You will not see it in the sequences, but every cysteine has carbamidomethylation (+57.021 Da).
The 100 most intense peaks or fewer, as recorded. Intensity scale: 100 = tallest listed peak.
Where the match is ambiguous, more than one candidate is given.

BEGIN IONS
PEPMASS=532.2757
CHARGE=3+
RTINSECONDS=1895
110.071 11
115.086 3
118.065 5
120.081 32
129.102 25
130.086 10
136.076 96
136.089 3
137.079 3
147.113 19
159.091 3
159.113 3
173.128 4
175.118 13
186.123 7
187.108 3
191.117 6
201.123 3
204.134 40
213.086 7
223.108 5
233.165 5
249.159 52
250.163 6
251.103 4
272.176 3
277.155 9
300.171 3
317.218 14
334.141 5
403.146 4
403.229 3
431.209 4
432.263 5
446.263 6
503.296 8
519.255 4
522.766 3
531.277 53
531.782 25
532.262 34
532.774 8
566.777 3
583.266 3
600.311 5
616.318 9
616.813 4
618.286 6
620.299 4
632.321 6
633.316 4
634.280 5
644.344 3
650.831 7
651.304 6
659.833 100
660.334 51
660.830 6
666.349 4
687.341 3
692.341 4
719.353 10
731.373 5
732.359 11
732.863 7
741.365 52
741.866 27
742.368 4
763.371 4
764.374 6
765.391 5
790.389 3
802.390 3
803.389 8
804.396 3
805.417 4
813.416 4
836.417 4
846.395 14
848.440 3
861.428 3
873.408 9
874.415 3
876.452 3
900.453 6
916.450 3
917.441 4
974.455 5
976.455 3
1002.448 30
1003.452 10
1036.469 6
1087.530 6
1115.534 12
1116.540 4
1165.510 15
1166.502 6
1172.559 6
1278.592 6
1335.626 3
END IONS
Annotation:
m/z 147.113: y1 +K
m/z 204.134: y2 +G
m/z 317.218: y3 +I
m/z 159.113: y3^2+
m/z 446.263: y4 +E
m/z 632.321: y6 +GE
m/z 719.353: y7 +S
m/z 790.389: y8 +A
m/z 861.428: y9 +A
m/z 976.455: y10 +D
m/z 566.777: y11^2+ +R
m/z 616.318: y12^2+ +V
m/z 659.833: y13^2+ +S
m/z 741.365: y14^2+ +Y
m/z 277.155: b2 +LY
m/z 805.417: b7
m/z 876.452: b8 +A
m/z 1278.592: b12
m/z 129.102: y1-H2O
m/z 130.086: y1-NH3
m/z 186.123: y2-H2O
m/z 187.108: y2-NH3
m/z 1115.534: y11-NH3
m/z 650.831: y13-H2O^2+
m/z 732.359: y14-H2O^2+
m/z 687.341: b13-H2O^2+
m/z 249.159: a2
m/z 223.108: int(YS-CO)
m/z 251.103: int(YS)
m/z 403.146: int(SGEE)
m/z 136.076: Y immonium
m/z 137.079: Y immonium 13C
m/z 250.163: a2 13C
m/z 660.334: y13^2+ 13C
m/z 732.863: y14-H2O^2+ 13C
m/z 741.866: y14^2+ 13C
m/z 742.368: y14^2+ 13C2
m/z 1116.540: y11-NH3 13C
What it could be: {"LYSVRDAASGEEIGK": "99%"}
PTMs: none
Monoisotopic mass: 1593.7999 Da
Mass error: +3.4 ppm
Bond coverage: 13 of 14
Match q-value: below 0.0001
Protein: Thimet oligopeptidase (Thop1, Q8C1A5)
Residues: 396-410
Species: Mus musculus
Observed mass: 1593.805 Da
Residues whose order the peaks leave open: G10-E11

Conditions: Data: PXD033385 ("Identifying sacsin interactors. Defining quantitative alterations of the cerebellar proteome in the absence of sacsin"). The study covers Homo sapiens and Mus musculus. Enzyme: trypsin. The method of fragmentation was HCD.